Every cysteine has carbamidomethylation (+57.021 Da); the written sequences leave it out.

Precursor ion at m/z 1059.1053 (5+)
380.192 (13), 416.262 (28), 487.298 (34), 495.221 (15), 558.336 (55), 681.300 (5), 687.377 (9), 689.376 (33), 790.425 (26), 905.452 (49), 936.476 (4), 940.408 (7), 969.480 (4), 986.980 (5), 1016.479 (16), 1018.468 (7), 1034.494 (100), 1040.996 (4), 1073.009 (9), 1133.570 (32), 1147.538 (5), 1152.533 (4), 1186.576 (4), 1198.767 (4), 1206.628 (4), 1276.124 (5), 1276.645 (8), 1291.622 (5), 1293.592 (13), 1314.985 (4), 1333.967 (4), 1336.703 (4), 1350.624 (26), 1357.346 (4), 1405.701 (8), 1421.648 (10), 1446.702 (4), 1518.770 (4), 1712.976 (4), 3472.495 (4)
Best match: unidentified

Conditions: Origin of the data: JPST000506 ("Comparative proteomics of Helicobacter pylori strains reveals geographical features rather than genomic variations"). Sample conditions: organism: Helicobacter pylori. For digestion, trypsin was used.